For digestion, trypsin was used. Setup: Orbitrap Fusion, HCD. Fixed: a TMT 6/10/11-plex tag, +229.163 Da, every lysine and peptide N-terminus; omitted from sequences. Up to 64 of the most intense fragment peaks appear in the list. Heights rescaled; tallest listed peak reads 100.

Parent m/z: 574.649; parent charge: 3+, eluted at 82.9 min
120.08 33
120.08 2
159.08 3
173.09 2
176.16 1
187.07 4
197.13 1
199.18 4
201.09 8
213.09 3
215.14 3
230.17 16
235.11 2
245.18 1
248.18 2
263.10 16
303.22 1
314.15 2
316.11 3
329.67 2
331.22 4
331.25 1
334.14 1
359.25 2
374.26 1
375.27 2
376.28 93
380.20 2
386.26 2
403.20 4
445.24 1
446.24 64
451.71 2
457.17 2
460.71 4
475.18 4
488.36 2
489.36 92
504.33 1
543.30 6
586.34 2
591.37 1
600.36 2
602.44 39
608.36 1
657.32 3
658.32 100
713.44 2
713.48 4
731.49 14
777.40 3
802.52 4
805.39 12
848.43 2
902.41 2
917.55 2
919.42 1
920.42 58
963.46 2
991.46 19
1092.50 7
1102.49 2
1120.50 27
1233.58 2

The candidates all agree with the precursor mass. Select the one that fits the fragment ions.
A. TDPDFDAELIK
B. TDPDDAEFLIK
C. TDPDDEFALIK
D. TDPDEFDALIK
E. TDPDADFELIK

Pick A, TDPDFDAELIK. How many b and y ions match? 16 for A, 10 for B, 11 for C, 10 for D and 12 for E.

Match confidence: near certain, 99%
Annotation: {"120.08": "imm. F", "159.08": "internal DA-CO", "173.09": "internal AE-CO", "187.07": "internal DA", "201.09": "internal AE", "213.09": "internal DP", "230.17": "cleaved tag", "235.11": "internal DF-CO", "245.18": "y2^2", "263.10": "internal DF", "303.22": "a1", "316.11": "internal DAE", "331.22": "b1", "334.14": "internal FDA", "359.25": "y1-NH3", "376.28": "y1", "446.24": "b2", "475.18": "internal DPDF", "489.36": "y2", "543.30": "b3", "602.44": "y3", "658.32": "b4", "713.48": "y4-H2O", "731.49": "y4", "777.40": "a5", "802.52": "y5", "805.39": "b5", "902.41": "b6-H2O", "917.55": "y6", "920.42": "b6", "963.46": "a7", "991.46": "b7", "1092.50": "a8", "1102.49": "b8-H2O", "1120.50": "b8", "1233.58": "b9"}